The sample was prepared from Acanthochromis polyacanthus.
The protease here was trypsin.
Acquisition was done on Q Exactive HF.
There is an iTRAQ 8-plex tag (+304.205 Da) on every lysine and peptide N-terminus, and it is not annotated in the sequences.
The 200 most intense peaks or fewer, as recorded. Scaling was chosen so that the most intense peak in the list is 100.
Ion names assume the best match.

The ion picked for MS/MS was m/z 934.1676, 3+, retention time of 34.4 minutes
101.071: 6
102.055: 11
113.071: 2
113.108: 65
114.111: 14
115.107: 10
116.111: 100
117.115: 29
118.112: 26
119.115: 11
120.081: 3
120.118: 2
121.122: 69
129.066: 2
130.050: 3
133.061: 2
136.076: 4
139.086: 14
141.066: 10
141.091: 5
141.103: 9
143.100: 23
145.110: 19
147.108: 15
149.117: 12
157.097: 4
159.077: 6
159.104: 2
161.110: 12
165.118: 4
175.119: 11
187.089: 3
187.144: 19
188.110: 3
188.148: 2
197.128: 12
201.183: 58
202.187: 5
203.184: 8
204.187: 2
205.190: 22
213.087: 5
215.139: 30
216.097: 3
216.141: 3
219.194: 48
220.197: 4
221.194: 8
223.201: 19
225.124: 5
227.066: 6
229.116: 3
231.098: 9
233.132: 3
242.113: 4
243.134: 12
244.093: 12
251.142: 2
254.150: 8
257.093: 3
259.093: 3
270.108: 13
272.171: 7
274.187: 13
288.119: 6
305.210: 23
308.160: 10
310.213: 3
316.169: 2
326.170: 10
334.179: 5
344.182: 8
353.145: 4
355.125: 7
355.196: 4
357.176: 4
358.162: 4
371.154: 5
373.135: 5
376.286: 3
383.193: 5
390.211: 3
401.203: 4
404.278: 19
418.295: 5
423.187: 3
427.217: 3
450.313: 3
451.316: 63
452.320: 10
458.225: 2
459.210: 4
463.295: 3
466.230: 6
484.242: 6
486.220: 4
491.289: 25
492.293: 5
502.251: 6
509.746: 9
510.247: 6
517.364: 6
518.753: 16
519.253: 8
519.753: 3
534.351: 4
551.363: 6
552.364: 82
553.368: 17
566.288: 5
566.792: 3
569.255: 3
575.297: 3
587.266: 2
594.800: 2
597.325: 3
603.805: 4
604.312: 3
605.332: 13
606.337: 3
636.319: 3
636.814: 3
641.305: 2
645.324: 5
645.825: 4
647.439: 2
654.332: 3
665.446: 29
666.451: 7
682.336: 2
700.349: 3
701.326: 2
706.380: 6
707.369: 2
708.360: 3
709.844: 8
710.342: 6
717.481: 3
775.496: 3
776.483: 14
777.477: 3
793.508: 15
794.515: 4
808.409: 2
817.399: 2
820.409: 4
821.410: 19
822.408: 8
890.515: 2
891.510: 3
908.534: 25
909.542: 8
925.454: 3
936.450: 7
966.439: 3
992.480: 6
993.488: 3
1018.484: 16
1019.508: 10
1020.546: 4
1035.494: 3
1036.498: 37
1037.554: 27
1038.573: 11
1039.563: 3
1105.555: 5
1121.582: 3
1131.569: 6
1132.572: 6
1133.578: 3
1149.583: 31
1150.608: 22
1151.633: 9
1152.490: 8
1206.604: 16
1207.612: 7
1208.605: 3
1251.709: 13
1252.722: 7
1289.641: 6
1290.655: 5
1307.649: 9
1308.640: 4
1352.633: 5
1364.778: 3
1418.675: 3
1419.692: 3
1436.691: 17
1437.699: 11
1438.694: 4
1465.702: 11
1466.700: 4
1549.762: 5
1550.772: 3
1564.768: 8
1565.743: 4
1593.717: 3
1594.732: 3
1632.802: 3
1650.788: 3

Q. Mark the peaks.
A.
101.071,immonium Q
102.055,immonium E
113.108,reporter ion
114.111,reporter ion
115.107,reporter ion
116.111,reporter ion
117.115,reporter ion
118.112,reporter ion
119.115,reporter ion
120.118,reporter ion
121.122,reporter ion
270.108,int(GTE-H2O)
288.119,int(GTE)
305.210,cleaved tag
326.170,int(TEI-H2O)
344.182,int(TEI)
355.125,int(EDQ-H2O)
357.176,int(DQL)
358.162,int(LED)
373.135,int(EDQ)
401.203,int(LGTE)
451.316,y1
452.320,y1 13C
458.225,int(DQLT)
459.210,int(TLED)
463.295,a1
486.220,int(LEDQ)
491.289,b1
492.293,b1 13C
534.351,y2-H2O
552.364,y2
553.368,y2 13C
605.332,b2
606.337,b2 13C
647.439,y3-H2O
665.446,y3
666.451,y3 13C
706.380,b3
775.496,y4-H2O
776.483,y4-NH3
793.508,y4
794.515,y4 13C
821.410,b4
822.408,b4 13C
890.515,y5-H2O
891.510,y5-NH3
908.534,y5
909.542,y5 13C
1018.484,b6-H2O
1020.546,y6-NH3
1036.498,b6
1121.582,a7
1131.569,b7-H2O
1132.572,b7-H2O 13C
1133.578,b7-H2O 13C2
1149.583,b7
1206.604,b8
1207.612,b8 13C
1208.605,b8 13C2
1251.709,y8
1252.722,y8 13C
1289.641,b9-H2O
1290.655,b9-H2O 13C
1307.649,b9
1364.778,y9
1418.675,b10-H2O
1436.691,b10
1437.699,b10 13C
1438.694,b10 13C2
1549.762,b11
1550.772,b11 13C
1632.802,b12-H2O

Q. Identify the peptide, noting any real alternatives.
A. WNTDNTLGTEITLEDQLTK, probability 99%